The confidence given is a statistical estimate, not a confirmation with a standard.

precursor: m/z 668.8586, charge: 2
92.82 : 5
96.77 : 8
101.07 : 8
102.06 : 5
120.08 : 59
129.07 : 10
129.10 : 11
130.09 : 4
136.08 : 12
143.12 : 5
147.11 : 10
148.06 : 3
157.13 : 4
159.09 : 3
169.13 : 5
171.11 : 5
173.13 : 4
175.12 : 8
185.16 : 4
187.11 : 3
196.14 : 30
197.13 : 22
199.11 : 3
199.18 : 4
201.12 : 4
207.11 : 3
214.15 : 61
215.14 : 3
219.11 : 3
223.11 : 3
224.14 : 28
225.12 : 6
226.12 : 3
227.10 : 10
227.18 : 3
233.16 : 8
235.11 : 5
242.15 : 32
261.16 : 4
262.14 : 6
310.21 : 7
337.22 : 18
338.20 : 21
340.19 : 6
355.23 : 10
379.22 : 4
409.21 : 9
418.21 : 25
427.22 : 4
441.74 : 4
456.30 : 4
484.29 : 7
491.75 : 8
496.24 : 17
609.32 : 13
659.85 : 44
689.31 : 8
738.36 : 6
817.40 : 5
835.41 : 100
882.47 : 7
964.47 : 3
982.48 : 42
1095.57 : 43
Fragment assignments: [(147.11, "y1 +K"), (262.14, "y2 +D"), (409.21, "y3 +F"), (496.24, "y4 +S"), (609.32, "y5 +I"), (738.36, "y6 +E"), (835.41, "y7 +P"), (418.21, "y7²⁺"), (982.48, "y8 +F"), (491.75, "y8²⁺"), (1095.57, "y9 +I"), (242.15, "b2 +QI"), (355.23, "b3 +I"), (129.10, "y1-H2O"), (130.09, "y1-NH3"), (817.40, "y7-H2O"), (964.47, "y8-H2O"), (224.14, "b2-H2O"), (225.12, "b2-NH3"), (337.22, "b3-H2O"), (338.20, "b3-NH3"), (484.29, "b4-H2O"), (101.07, "a1"), (214.15, "a2"), (659.85, "precursor-H2O²⁺"), (173.13, "IS-CO internal"), (199.11, "PE-CO internal"), (199.18, "II-CO internal"), (201.12, "IS internal"), (207.11, "SF-CO internal"), (227.10, "PE internal"), (227.18, "II internal"), (233.16, "IF-CO internal"), (235.11, "SF internal"), (261.16, "IF internal"), (340.19, "PEI internal"), (427.22, "PEIS internal"), (689.31, "PEISFD internal"), (102.06, "imm(E)"), (120.08, "imm(F)")]
Proposed peptides:
1. QIIFPEISFDK | very strong
Theoretical neutral mass: 1335.7075 Da
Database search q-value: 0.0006
Neutral mass: 1335.703 Da
Cleavage: one end was not made by the enzyme

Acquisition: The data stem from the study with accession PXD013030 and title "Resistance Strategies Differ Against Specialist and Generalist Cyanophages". Experimental condition: organism: Synechococcus; treatment: cyanophage infection. Digested with trypsin. Measured on Q Exactive (HCD).